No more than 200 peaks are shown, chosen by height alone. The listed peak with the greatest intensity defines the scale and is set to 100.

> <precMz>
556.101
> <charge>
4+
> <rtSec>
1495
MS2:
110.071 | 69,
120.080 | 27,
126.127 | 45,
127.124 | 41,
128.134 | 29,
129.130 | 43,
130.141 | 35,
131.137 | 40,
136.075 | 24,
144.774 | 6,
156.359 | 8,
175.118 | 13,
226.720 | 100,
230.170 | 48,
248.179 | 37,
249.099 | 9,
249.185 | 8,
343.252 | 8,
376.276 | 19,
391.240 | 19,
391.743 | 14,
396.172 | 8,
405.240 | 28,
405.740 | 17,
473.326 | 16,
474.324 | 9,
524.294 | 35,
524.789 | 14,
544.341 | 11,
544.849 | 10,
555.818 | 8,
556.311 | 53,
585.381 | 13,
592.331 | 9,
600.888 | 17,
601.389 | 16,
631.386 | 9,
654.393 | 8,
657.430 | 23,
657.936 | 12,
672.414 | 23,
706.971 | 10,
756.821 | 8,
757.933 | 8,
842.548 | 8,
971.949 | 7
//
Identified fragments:
110.071	imm(H)
126.127	reporter ion
127.124	reporter ion
128.134	reporter ion
129.130	reporter ion
130.141	reporter ion
131.137	reporter ion
230.170	cleaved tag
343.252	b(1)
376.276	y(1)
405.240	b(5)++
405.740	b(5)++ isotope
473.326	y(2)
474.324	y(2) isotope
544.341	y(5)++
544.849	y(5)++ isotope
585.381	b(3)
600.888	y(6)++
601.389	y(6)++ isotope
654.393	b(4)-H2O
657.430	y(7)++
657.936	y(7)++ isotope
672.414	b(4)
706.971	y(8)++
Candidate peptides:
  [+229.1629]-LLESHVLIQEK[+229.1629]PK[+229.1629] [confident]
Modifications: a TMT 6/10/11-plex tag on the N-terminus, a TMT 6/10/11-plex tag on K11 and a TMT 6/10/11-plex tag on K13 | Chemical formula: C94[13C]12H180N21[15N]3O26 | Intensity explained: 58% | Bonds covered: 9 of 12 | Order not shown by the fragments: L2-E3, Q9-K11

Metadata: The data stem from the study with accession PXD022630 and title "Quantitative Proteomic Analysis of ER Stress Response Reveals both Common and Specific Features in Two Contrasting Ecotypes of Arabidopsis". Sample from Arabidopsis thaliana. Sample details: material: whole seedlings. Protease for the digest: trypsin. MS2 spectra: HCD, acquired on Q Exactive.